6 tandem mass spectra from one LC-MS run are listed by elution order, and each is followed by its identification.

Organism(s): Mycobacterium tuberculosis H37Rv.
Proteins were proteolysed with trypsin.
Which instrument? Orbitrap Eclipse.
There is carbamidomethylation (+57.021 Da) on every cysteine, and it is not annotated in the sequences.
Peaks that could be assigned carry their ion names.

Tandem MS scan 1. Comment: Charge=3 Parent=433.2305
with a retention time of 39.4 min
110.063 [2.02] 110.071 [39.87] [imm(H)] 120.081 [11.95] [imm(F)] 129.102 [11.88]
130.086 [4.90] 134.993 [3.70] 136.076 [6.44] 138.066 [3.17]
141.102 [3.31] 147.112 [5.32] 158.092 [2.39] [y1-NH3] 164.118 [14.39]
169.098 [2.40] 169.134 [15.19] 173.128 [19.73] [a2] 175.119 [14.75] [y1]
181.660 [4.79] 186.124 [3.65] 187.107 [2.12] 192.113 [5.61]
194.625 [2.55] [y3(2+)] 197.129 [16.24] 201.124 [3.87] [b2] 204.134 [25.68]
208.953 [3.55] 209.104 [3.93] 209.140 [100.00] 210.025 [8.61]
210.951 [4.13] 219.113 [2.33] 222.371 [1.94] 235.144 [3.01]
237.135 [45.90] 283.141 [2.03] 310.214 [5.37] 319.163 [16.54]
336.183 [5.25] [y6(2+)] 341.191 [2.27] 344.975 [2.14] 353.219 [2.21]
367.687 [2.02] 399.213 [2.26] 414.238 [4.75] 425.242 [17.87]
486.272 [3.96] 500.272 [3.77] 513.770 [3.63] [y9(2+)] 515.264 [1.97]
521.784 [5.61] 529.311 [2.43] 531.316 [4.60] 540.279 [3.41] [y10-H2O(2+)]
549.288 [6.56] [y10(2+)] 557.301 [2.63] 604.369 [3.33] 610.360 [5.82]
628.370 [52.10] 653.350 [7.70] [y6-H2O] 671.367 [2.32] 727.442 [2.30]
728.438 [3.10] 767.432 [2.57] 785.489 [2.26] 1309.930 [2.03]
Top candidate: SLAFAHPADGRR
Posterior probability: 90%
Cleavages seen: 5 of 11 | Observed mass: 1296.670 Da

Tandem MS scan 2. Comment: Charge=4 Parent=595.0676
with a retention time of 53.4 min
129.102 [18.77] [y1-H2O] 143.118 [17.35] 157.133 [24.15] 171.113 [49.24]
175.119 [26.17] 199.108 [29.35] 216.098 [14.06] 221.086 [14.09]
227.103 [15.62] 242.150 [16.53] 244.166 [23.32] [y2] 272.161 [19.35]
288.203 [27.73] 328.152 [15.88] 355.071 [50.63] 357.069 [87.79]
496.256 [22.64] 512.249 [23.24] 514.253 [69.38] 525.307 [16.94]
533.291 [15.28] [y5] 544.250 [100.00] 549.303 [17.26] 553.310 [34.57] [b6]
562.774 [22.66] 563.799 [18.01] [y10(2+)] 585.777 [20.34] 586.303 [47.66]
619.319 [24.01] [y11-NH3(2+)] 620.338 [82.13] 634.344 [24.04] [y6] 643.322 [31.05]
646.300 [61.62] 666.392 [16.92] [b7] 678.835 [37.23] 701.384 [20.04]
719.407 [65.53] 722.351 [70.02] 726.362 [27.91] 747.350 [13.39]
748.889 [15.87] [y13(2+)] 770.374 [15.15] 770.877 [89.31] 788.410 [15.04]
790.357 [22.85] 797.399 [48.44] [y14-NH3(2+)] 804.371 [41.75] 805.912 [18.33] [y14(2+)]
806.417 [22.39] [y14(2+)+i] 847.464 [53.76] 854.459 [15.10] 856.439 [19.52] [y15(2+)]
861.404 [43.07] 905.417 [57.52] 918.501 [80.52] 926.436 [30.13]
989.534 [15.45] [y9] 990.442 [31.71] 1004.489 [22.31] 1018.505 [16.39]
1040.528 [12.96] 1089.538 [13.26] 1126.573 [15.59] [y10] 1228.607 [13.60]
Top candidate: KAPQAGLTNEIQHQQVTTTSPK
Posterior probability: 90%
Cleavages seen: 9 of 21 | Observed mass: 2376.241 Da
Another precursor seems to contribute: TPEAM[+15.9949]FSYAR (2+, m/z 594.77): y1 175.119, b2 199.108, b3 328.152, y4 496.256, y5 643.322, y6 790.357, y8 990.442

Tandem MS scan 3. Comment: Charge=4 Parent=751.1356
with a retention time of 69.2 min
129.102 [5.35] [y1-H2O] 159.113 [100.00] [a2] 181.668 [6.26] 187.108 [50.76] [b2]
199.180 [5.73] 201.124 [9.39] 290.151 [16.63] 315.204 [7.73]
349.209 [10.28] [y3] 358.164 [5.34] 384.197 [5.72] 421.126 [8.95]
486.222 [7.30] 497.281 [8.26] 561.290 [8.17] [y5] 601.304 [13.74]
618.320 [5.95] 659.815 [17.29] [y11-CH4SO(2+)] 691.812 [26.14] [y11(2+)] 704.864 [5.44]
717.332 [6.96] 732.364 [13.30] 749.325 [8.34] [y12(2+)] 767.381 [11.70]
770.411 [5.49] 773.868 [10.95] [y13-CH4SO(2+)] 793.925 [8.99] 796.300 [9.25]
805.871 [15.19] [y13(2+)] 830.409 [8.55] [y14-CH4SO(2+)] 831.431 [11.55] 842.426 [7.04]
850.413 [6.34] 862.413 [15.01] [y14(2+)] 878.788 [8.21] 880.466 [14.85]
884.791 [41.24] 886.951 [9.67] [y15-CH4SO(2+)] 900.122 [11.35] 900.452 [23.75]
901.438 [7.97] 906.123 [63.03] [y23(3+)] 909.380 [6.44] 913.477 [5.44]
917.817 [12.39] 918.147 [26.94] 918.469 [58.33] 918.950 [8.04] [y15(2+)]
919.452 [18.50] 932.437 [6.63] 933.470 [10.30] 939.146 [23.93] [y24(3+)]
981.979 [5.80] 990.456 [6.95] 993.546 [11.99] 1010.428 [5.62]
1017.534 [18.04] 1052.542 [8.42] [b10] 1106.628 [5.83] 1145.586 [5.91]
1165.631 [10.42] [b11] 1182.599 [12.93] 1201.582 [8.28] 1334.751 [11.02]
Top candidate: SVVPVRDQNGLLILDHDEHM[+15.9949]RPDTTK
Posterior probability: 90%
Cleavages seen: 10 of 25 | Observed mass: 3000.513 Da
Another precursor seems to contribute: DIEQVSVNGLSDAR (2+, m/z 751.88): b3 358.164, b4 486.222, y6 618.320, y7 732.364, y8 831.431, y9 918.469, y10 1017.534, y11 1145.586

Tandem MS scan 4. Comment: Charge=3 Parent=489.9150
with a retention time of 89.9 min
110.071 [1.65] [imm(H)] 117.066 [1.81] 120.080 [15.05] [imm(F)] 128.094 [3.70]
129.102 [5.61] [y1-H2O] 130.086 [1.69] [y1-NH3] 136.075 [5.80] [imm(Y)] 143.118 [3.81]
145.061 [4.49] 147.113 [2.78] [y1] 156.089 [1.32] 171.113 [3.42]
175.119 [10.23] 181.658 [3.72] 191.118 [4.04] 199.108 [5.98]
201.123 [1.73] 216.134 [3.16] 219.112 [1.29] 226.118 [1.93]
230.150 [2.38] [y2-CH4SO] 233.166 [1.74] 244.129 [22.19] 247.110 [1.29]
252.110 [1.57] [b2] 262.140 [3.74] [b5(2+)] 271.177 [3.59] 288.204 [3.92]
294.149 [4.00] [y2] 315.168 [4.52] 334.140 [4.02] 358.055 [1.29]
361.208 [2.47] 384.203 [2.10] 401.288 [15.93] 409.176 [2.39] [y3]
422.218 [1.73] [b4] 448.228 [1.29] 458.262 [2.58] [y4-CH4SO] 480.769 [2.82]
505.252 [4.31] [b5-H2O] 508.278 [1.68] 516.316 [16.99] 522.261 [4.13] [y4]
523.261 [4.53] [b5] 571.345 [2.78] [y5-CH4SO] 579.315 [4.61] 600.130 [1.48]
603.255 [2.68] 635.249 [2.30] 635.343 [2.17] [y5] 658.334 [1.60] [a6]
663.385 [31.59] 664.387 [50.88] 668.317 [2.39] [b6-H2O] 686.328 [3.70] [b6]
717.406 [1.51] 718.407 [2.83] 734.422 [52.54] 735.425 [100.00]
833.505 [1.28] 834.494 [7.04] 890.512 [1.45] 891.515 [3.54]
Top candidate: HNGITYFLLDM[+15.9949]K
Posterior probability: 90%
Cleavages seen: 9 of 11 | Observed mass: 1466.723 Da
Another precursor seems to contribute: SGVAFDILR (2+, m/z 489.28): b2 145.061, y1 175.119, b3 244.129, y2 288.204, b4 315.168, y3 401.288, y4 516.316, y5 663.385, y6 734.422, y8 890.512

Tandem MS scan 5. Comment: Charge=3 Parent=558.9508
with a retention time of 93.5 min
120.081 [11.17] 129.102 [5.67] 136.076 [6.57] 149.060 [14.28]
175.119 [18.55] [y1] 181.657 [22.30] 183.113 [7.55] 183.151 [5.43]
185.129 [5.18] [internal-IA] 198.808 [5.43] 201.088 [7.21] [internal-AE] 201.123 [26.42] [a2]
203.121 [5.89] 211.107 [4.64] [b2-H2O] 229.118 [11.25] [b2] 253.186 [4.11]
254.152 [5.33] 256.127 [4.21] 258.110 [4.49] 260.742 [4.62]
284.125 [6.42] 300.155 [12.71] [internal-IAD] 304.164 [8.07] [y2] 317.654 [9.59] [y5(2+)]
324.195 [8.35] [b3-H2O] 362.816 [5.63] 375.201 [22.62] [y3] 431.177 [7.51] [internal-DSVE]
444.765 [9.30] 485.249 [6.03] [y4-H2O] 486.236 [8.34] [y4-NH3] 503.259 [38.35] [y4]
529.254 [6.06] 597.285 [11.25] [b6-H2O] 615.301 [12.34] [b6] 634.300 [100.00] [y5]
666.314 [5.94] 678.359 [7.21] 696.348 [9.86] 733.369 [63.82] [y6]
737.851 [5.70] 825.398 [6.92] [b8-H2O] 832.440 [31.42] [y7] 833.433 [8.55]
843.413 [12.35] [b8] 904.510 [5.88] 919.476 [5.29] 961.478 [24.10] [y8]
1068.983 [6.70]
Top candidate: EVIADSVEVVMQAER
Posterior probability: 99%
Cleavages seen: 10 of 14 | Observed mass: 1673.831 Da

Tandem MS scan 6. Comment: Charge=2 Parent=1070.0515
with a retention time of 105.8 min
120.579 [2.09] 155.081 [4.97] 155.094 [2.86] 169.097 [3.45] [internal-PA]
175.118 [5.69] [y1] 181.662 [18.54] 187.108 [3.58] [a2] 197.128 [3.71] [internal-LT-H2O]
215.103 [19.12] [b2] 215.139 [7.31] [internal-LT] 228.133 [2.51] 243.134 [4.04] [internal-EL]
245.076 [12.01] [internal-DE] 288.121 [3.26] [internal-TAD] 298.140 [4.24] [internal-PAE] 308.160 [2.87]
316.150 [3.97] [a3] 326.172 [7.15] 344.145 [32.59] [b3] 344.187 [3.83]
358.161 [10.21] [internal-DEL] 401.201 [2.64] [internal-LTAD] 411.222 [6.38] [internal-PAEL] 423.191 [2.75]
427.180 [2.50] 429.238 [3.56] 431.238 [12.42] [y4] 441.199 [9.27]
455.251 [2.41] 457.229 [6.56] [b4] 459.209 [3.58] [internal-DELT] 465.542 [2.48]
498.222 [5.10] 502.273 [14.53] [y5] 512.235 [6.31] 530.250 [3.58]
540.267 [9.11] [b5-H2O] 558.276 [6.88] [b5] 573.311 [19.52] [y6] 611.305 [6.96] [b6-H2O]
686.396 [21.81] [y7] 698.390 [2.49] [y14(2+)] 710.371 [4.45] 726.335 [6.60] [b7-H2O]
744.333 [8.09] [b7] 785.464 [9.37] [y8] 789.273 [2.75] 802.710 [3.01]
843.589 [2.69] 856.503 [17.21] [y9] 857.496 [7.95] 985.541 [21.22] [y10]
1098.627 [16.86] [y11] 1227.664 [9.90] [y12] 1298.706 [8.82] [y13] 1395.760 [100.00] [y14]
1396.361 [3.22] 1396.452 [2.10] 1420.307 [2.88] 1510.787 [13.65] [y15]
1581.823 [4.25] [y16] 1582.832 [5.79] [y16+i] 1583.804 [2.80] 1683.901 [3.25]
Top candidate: VDELTADPAELEAVLAAGAQR
Posterior probability: 99%
Cleavages seen: 17 of 20 | Observed mass: 2138.088 Da